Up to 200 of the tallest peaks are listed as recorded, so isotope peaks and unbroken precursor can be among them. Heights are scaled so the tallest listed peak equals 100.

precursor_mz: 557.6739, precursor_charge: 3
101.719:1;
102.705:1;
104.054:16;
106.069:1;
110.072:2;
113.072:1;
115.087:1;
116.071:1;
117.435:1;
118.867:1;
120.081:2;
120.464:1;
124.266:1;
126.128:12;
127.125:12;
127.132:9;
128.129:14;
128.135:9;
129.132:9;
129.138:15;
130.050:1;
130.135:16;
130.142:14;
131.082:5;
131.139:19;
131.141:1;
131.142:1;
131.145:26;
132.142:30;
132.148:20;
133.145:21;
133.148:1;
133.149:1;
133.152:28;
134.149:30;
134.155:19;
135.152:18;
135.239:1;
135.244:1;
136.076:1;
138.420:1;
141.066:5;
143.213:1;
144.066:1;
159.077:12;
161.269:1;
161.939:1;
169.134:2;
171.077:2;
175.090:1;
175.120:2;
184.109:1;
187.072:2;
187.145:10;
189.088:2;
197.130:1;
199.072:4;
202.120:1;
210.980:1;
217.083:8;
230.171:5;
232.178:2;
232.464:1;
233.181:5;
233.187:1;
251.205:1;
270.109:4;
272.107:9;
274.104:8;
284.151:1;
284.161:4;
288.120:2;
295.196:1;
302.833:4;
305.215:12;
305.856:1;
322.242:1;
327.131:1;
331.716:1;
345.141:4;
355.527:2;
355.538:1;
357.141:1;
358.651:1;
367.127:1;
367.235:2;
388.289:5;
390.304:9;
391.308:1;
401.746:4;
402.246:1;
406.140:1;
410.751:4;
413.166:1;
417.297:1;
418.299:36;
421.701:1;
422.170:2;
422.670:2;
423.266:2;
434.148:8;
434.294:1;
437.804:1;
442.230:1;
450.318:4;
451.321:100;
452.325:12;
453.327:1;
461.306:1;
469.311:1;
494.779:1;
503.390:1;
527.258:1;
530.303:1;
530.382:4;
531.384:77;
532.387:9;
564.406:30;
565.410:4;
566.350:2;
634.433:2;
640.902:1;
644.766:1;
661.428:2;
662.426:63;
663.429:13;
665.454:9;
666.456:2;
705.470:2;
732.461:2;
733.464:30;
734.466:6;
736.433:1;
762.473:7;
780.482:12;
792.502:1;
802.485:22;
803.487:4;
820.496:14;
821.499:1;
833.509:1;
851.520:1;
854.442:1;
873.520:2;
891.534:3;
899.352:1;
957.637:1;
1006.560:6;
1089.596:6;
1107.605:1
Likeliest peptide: (+304.21)-ILMASADTLK(+304.21) (very high)
Modifications: a TMTpro tag on the N-terminus and a TMTpro tag on K10 | Formula: C62[13C]14H133N13[15N]4O21S | Monoisotopic mass: 1669.9934 Da | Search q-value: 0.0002 | Source protein: Titin (Ttn, A2ASS6) | Protein positions: 3967-3976 | Species: Mus musculus | Measured neutral mass: 1670.000 Da | Residues the ladder does not order: none
Ion assignments: 104.054 is immonium M, 126.128 is tag reporter, 127.125 is tag reporter, 127.132 is tag reporter, 128.129 is tag reporter, 128.135 is tag reporter, 129.132 is tag reporter, 129.138 is tag reporter, 130.135 is tag reporter, 130.142 is tag reporter, 131.082 is int(AS-28), 131.139 is tag reporter, 131.141 is tag reporter, 131.142 is tag reporter, 131.145 is tag reporter, 132.142 is tag reporter, 132.148 is tag reporter, 133.145 is tag reporter, 133.148 is tag reporter, 133.149 is tag reporter, 133.152 is tag reporter, 134.149 is tag reporter, 134.155 is tag reporter, 135.152 is tag reporter, 141.066 is int(AS-18), 159.077 is int(AS), 187.072 is int(AD), 189.088 is int(DT-28), 199.072 is int(DT-18), 217.083 is int(DT), 270.109 is int(ADT-18), 274.104 is int(SAD), 288.120 is int(ADT), 305.215 is cleaved tag, 345.141 is int(ASAD), 390.304 is a(1), 391.308 is a(1) iso1, 418.299 is b(1), 434.294 is y(1)-17, 451.321 is y(1), 452.325 is y(1) iso1, 453.327 is y(1) iso2, 503.390 is a(2), 531.384 is b(2), 532.387 is b(2) iso1, 564.406 is y(2), 565.410 is y(2) iso1, 634.433 is a(3), 662.426 is b(3), 663.429 is b(3) iso1, 665.454 is y(3), 666.456 is y(3) iso1, 705.470 is a(4), 733.464 is b(4), 734.466 is b(4) iso1, 762.473 is y(4)-18, 780.482 is y(4), 792.502 is a(5), 802.485 is b(5)-18, 803.487 is b(5)-18 iso1, 820.496 is b(5), 821.499 is b(5) iso1, 833.509 is y(5)-18, 851.520 is y(5), 873.520 is b(6)-18, 891.534 is b(6), 1006.560 is b(7), 1089.596 is b(8)-18, 1107.605 is b(8)

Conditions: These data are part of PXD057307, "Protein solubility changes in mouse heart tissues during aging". Species of origin: Mus musculus. Recorded for this sample: material: heart tissue; fraction: 31. Proteins were cut into peptides with trypsin. Tandem mass spectra were obtained on Q Exactive HF by means of HCD fragmentation.